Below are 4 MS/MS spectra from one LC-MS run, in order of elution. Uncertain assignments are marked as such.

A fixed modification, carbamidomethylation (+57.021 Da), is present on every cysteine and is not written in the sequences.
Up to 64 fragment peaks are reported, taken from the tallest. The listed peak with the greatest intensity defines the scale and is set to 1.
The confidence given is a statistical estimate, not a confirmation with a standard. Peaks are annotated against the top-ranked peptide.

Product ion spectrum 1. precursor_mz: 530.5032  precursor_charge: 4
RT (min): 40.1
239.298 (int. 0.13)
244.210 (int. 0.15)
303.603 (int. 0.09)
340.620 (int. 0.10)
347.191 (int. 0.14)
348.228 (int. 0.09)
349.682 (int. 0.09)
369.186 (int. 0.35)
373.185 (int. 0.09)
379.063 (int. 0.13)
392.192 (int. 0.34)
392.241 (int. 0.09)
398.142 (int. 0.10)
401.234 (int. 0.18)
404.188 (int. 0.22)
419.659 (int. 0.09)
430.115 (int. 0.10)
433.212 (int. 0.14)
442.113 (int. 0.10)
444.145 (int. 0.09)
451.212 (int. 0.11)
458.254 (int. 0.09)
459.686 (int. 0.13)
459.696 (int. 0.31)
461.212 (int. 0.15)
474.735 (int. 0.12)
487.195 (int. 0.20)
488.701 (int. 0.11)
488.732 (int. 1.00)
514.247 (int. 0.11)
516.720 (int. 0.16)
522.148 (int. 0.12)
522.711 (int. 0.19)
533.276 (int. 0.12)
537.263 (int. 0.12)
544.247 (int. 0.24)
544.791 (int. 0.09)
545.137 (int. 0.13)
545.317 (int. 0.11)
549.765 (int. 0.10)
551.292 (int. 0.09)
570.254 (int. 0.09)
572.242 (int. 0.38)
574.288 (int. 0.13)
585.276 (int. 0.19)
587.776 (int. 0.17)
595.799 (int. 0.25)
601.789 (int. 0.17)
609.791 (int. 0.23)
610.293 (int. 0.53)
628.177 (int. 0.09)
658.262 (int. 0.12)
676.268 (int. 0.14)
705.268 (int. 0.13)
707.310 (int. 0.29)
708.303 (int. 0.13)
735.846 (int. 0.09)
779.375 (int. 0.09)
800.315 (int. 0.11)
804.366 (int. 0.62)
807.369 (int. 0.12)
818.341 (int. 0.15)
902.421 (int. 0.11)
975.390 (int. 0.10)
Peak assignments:
y6: 804.366
y7(2+) +P: 451.212
b10(2+): 609.791
b13(2+) +PLE: 779.375
Peptide candidates: {"QQQEKEMKTSPLEEEER": "35%"}

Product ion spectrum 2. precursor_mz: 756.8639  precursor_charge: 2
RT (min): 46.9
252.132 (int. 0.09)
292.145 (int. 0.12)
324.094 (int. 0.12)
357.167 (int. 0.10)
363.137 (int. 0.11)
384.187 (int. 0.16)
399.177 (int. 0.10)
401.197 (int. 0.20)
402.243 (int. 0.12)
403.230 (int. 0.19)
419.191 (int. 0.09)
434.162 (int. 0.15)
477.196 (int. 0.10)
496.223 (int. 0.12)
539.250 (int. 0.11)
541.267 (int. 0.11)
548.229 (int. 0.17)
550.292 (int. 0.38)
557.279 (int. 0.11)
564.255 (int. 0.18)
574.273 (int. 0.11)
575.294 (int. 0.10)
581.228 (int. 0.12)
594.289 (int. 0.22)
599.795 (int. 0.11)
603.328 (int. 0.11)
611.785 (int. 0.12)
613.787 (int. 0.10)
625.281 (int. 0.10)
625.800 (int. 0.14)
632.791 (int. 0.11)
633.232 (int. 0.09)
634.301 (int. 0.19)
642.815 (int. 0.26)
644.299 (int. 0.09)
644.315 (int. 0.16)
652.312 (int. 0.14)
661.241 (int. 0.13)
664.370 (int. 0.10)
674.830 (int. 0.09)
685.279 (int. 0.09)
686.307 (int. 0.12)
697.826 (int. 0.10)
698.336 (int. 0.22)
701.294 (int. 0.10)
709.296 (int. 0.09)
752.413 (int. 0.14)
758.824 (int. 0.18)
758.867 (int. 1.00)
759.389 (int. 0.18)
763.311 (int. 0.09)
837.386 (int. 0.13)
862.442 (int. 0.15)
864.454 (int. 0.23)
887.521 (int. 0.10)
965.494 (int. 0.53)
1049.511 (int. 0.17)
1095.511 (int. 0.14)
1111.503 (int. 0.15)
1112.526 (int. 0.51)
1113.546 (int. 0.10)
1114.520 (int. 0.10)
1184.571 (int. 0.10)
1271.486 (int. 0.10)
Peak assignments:
y3 +IDR: 403.230
y4 +F: 550.292
y7 +NSL: 864.454
y8 +T: 965.494
y9 +M(+15.99): 1112.526
y11(2+) +TA: 642.815
b4: 401.197
b5 +M(+15.99): 548.229
b7 +TN: 763.311
y9-NH3: 1095.511
y11-NH3(2+): 634.301
int. AM(+15.99)TN: 434.162
Peptide candidates: {"DITAM(+15.99)TNSLFIDR": "99%"}
Chemical formula: C64H105N17O23S | Calculated mass: 1511.7290 Da | Stretches of unproven order: D1-I2, T3-A4, S8-L9, I11-R13

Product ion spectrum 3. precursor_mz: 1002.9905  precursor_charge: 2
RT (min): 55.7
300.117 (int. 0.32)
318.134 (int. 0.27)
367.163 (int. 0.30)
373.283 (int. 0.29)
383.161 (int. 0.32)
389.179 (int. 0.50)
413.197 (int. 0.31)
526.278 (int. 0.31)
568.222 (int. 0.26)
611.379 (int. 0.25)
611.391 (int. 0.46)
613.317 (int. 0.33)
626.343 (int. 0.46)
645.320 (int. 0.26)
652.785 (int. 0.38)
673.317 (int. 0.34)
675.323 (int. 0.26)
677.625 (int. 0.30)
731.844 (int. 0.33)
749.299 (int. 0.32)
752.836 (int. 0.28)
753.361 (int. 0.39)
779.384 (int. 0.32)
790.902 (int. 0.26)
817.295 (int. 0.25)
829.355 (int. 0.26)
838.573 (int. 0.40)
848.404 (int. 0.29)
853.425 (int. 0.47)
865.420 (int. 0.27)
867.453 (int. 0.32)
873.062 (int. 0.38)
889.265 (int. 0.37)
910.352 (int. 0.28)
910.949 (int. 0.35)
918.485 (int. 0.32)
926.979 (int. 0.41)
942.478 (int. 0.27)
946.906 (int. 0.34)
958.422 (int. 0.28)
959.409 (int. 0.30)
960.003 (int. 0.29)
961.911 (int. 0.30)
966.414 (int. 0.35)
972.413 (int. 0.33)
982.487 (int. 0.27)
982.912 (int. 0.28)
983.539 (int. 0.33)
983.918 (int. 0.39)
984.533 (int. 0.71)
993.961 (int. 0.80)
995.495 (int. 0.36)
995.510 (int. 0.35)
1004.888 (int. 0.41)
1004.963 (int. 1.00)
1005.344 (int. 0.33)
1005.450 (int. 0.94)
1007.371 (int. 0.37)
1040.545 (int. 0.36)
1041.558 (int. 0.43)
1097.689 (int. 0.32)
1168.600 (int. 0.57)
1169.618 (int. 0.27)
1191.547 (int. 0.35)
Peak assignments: nothing assigned
Peptide candidates: unknown

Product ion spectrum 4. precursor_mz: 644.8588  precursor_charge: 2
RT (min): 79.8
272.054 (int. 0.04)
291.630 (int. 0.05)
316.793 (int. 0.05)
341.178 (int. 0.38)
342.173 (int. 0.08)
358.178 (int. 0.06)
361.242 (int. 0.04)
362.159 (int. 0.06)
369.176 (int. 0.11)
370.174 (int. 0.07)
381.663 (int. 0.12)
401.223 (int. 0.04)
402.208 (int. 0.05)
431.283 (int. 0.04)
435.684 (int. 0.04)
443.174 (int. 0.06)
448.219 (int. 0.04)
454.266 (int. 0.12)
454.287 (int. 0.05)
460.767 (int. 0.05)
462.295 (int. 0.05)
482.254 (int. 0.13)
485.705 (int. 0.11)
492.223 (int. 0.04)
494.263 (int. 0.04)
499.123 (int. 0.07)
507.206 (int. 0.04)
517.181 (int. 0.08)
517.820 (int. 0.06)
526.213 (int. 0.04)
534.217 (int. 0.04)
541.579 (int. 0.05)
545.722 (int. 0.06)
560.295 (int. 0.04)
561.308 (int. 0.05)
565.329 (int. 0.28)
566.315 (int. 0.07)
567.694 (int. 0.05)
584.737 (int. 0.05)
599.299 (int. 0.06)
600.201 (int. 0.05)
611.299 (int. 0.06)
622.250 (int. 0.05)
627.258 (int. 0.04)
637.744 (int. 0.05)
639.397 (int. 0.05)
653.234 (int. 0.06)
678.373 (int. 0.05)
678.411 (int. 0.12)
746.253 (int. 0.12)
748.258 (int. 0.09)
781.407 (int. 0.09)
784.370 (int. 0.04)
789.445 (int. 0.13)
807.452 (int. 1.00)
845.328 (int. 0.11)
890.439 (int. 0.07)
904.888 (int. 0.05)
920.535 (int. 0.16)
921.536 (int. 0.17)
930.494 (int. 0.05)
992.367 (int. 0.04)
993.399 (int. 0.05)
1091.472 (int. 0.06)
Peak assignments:
y3 +LTK: 361.242
y5 +GF: 565.329
y6 +L: 678.411
y7 +E: 807.452
y8 +I: 920.535
y8(2+): 460.767
b4: 369.176
b5 +I: 482.254
b6 +E: 611.299
b8 +LG: 781.407
y7-H2O: 789.445
a4: 341.178
y8 isotope: 921.536
Peptide candidates: {"(-17.03)-QGSLIELGFLTK": "99%"}
Chemical formula: C60H97N13O18 | Calculated mass: 1287.7075 Da | Stretches of unproven order: Q1-L4, L10-K12

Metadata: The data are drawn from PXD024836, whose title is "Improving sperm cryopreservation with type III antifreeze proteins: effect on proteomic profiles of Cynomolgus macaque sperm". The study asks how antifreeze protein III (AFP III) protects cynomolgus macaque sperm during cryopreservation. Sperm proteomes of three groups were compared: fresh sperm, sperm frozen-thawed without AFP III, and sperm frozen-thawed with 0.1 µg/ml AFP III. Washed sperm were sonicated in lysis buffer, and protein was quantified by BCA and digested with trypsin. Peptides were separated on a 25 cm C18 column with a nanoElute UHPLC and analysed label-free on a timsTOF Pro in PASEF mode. Sample details: organism: Macaca fascicularis; material: sperm. The proteins underwent trypsin digestion. Recorded on timsTOF Pro.